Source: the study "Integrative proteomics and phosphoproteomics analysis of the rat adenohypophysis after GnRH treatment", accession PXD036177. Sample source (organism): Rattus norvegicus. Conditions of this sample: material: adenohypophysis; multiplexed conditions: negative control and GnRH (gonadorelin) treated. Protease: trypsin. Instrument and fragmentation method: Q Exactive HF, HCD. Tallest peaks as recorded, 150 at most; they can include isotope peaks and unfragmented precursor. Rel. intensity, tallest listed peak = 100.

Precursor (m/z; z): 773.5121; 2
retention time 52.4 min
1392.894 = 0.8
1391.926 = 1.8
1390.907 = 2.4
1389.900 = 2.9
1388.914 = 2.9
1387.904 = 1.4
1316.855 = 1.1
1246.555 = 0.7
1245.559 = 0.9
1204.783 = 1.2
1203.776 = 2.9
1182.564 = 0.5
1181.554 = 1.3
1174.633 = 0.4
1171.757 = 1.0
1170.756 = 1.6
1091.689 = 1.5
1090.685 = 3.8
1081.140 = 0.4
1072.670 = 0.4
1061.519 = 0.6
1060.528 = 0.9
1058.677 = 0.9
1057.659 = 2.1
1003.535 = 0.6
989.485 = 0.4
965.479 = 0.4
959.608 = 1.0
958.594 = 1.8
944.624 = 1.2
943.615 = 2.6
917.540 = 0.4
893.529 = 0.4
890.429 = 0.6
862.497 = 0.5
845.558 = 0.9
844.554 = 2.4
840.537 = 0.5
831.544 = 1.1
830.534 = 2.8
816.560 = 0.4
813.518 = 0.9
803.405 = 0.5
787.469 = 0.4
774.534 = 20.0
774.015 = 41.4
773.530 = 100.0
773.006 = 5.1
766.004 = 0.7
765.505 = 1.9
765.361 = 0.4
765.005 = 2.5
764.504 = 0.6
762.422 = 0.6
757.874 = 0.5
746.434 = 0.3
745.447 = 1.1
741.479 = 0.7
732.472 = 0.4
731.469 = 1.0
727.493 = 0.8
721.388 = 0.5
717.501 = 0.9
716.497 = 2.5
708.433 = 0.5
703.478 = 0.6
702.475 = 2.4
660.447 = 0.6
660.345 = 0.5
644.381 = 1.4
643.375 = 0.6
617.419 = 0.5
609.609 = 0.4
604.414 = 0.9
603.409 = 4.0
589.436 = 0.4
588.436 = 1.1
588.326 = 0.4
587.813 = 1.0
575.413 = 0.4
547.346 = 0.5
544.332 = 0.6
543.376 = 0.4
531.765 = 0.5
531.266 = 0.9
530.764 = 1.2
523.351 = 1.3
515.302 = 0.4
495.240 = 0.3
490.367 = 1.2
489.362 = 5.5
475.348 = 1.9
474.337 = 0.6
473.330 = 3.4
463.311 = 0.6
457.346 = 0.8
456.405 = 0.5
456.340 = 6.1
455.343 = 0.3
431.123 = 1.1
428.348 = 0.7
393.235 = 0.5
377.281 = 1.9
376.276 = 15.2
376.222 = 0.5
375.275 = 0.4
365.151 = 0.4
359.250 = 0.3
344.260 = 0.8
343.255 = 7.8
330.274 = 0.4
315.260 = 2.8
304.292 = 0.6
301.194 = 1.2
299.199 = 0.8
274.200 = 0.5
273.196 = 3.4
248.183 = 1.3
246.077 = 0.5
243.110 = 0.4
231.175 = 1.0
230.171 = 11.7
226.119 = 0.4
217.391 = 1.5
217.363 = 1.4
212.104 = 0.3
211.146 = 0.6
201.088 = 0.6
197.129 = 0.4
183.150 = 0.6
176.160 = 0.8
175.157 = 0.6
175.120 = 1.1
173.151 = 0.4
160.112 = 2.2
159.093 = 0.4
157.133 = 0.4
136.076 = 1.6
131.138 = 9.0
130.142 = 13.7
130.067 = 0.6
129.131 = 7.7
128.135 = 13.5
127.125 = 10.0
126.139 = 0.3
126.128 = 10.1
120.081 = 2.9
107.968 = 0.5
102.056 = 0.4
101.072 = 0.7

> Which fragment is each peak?
ion	m/z
y1 +K(tmt)	376.276
y2 +I	489.362
y3 +V	588.436
y4 +N	702.475
y5 +Q	830.534
y6 +L	943.615
y7 +F	1090.685
y8 +I	1203.776
b1 +(tmt)-L	343.255
b2 +I	456.340
b3 +F	603.409
b4 +L	716.497
b5 +Q	844.554
b6 +N	958.594
b7 +V	1057.659
b8 +I	1170.756
y1-NH3	359.250
y5-NH3	813.518
a1	315.260
a2	428.348
a3	575.413
a5	816.560
p-H2O 2+	764.504
p-NH3 2+	765.005
internal-QN	243.110
Imm-Q	101.072
Imm-F	120.081
cleaved tag	230.171
reporter ion	126.128
reporter ion	127.125
reporter ion	128.135
reporter ion	129.131
reporter ion	130.142
reporter ion	131.138
cleaved tag iso1	231.175
b1 iso1	344.260
y1 iso1	377.281
b2 iso1	457.346
y2 iso1	490.367
y3 iso1	589.436
b3 iso1	604.414
y4 iso1	703.478
b4 iso1	717.501
p-NH3 2+ iso1	765.505
p-NH3 2+ iso2	766.004
y5 iso1	831.544
b5 iso1	845.558
y6 iso1	944.624
y7 iso1	1091.689
b8 iso1	1171.757
y8 iso1	1204.783

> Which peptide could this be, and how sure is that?
(tmt)-LIFLQNVIK(tmt)
Assignment confidence: high

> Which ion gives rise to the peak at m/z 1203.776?
Ion y8 is the peak at m/z 1203.776: the last 8 residues (IFLQNVIK), charge 1+.